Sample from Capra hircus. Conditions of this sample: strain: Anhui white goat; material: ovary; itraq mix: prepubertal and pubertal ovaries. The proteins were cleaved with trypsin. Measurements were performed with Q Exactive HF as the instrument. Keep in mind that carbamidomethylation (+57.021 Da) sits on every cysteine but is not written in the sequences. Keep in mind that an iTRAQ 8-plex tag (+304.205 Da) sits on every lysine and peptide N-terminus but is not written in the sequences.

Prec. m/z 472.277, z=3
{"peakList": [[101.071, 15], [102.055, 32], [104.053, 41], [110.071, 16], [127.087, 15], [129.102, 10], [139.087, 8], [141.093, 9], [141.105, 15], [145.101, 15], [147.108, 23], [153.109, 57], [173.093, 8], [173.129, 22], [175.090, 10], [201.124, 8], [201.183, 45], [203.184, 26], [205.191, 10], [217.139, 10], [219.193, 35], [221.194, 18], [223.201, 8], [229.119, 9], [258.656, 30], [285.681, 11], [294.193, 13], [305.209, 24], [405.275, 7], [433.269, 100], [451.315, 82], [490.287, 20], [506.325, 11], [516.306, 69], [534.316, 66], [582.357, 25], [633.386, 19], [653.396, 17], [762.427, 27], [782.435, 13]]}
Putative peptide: QTVEAMK
Estimated confidence: high, 99%
Modifications: only the fixed ones | Calculated mass: 1413.8111 Da | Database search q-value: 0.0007
Peak assignments: 451.315 y1, 582.357 y2, 653.396 y3, 782.435 y4, 433.269 b1, 534.316 b2, 633.386 b3, 762.427 b4, 516.306 b2-H2O, 405.275 a1, 506.325 a2, 173.129 int TV-CO, 201.124 int TV, 229.119 int VE, 101.071 imm Q, 102.055 imm E, 104.053 imm M, 305.209 intact tag